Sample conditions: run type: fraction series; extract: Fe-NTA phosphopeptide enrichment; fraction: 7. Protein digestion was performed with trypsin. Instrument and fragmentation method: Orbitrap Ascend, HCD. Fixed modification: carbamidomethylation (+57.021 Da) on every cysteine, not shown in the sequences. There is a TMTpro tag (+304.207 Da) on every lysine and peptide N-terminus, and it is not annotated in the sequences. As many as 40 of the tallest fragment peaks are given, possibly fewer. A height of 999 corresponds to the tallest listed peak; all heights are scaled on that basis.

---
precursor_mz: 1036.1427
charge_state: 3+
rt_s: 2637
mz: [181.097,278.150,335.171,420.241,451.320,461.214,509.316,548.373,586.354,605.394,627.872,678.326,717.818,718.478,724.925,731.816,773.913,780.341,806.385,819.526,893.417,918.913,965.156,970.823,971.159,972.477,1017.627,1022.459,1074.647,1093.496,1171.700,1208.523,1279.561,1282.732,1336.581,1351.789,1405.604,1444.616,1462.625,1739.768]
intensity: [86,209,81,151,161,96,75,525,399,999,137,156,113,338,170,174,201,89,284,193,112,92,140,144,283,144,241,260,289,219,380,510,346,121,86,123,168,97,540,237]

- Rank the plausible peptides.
  1. DEEQSEADAGS[+79.9663]GPPT[+79.9663]PGPTTLGPK - 0.99

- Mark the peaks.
  420.241 [b1] | 451.320 [y1] | 509.316 [y7++] | 548.373 [y2] | 586.354 [y9++] | 605.394 [y3] | 627.872 [y10-H3PO4++] | 678.326 [b3] | 718.478 [y4] | 724.925 [y12-H3PO4++] | 773.913 [y12++] | 806.385 [b4] | 819.526 [y5] | 893.417 [b5] | 1017.627 [y7] | 1022.459 [b6] | 1074.647 [y8] | 1093.496 [b7] | 1171.700 [y9] | 1208.523 [b8] | 1279.561 [b9] | 1336.581 [b10] | 1351.789 [y11-H3PO4] | 1405.604 [b11-H3PO4] | 1462.625 [b12-H3PO4]

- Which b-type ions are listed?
  b1, b3, b4, b5, b6, b7, b8, b9 and b10.

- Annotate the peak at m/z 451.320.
  It is y1 at m/z 451.320: the last residue (K), charge 1+.